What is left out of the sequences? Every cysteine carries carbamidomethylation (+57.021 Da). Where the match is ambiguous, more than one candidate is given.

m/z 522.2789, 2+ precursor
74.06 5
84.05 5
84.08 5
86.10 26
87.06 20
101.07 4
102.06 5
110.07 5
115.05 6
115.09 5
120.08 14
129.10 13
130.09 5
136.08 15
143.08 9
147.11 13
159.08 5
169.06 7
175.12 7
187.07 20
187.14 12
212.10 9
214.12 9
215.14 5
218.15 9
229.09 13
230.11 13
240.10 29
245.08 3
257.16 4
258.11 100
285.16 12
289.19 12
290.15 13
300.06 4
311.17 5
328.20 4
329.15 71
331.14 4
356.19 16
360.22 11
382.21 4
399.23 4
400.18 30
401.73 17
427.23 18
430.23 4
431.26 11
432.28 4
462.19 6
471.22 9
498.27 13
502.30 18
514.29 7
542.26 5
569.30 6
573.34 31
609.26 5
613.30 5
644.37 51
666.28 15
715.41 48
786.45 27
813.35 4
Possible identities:
- AEGAAAAAAAAAK - 98%
Modifications: none | Chemical formula: C43H74N14O16 | Error: +2.4 ppm | Explained intensity: 66% | Neutral mass: 1042.543 Da | Residues whose order the peaks leave open: A1-G3
Identified fragments:
74.06 5 ?
84.05 5 immonium E-H2O
84.08 5 immonium K-NH3
86.10 26 ?
87.06 20 ?
101.07 4 ?
102.06 5 immonium E
110.07 5 ?
115.05 6 ?
115.09 5 internal AA-CO
120.08 14 ?
129.10 13 y1-H2O
130.09 5 y1-NH3
136.08 15 ?
143.08 9 internal AA
147.11 13 y1
159.08 5 internal EG-CO
169.06 7 internal EG-H2O
175.12 7 ?
187.07 20 internal EG
187.14 12 ?
212.10 9 ?
214.12 9 internal AAA
215.14 5 ?
218.15 9 y2
229.09 13 ?
230.11 13 a3
240.10 29 b3-H2O
245.08 3 ?
257.16 4 ?
258.11 100 b3
285.16 12 internal AAAA
289.19 12 y3
290.15 13 ?
300.06 4 ?
311.17 5 ?
328.20 4 ?
329.15 71 b4
331.14 4 ?
356.19 16 ?
360.22 11 y4
382.21 4 ?
399.23 4 ?
400.18 30 b5
401.73 17 ?
427.23 18 ?
430.23 4 ?
431.26 11 y5
432.28 4 ?
462.19 6 ?
471.22 9 b6
498.27 13 ?
502.30 18 y6
514.29 7 ?
542.26 5 b7
569.30 6 ?
573.34 31 y7
609.26 5 ?
613.30 5 ?
644.37 51 y8
666.28 15 ?
715.41 48 y9
786.45 27 y10
813.35 4 ?

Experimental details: Taxon: Homo sapiens. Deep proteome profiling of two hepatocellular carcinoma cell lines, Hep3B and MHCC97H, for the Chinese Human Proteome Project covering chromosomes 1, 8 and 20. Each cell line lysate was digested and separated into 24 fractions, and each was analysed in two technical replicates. Fragmentation technique: HCD.